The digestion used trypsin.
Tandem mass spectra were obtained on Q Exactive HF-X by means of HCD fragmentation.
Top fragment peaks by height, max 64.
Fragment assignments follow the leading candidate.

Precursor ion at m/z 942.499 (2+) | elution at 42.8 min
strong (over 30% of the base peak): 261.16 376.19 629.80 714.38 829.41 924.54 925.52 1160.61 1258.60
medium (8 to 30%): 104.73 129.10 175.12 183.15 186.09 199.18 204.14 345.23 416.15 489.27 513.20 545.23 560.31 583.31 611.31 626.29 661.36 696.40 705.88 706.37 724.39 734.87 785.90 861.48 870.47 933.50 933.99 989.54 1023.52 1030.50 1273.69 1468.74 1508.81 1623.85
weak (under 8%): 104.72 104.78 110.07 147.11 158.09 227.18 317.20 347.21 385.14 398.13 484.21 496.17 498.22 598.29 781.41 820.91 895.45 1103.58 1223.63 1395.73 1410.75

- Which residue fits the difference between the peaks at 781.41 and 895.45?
  The difference is 114.04, which corresponds to asparagine (N), residue mass 114.04.

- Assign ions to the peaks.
  147.11 -> y1+ | 204.14 -> y2+ | 261.16 -> y3+ | 376.19 -> y4+ | 489.27 -> y5+ | 560.31 -> y6+ | 661.36 -> y7+ | 861.48 -> y9+ | 989.54 -> y11+ | 1103.58 -> y12+ | 1160.61 -> y13+ | 1273.69 -> y14+ | 1410.75 -> y15+ | 705.88 -> y15++ | 785.90 -> y16++ | 829.41 -> y17++ | 227.18 -> b2+ | 611.31 -> b5+ | 724.39 -> b6+ | 781.41 -> b7+ | 895.45 -> b8+ | 1023.52 -> b10+ | 1223.63 -> b12+ | 1395.73 -> b14+ | 1508.81 -> b15+ | 1623.85 -> b16+ | 129.10 -> y1-H2O+ | 820.91 -> y17-NH3++ | 199.18 -> a2+ | 583.31 -> a5+ | 696.40 -> a6+ | 933.50 -> p-H2O++ | 933.99 -> p-NH3++ | 385.14 -> internal SC[+57.0215]H | 498.22 -> internal ISC[+57.0215]H | 110.07 -> H immonium

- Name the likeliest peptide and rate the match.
  1. LISC[+57.0215]HLGNGASITAIDGGK, probability 99%
Likely co-fragmented peptide: NADDPIPMC[+57.0215]GVPYHAAR, 2+, precursor 942.45. Ions: 175.12 -> y1+ | 186.09 -> b2+ | 317.20 -> y3+ | 416.15 -> b4+ | 513.20 -> b5+ | 626.29 -> b6+ | 714.38 -> y6+ | 870.47 -> y8+ | 1030.50 -> y9+ | 1258.60 -> y11+ | 1468.74 -> y13+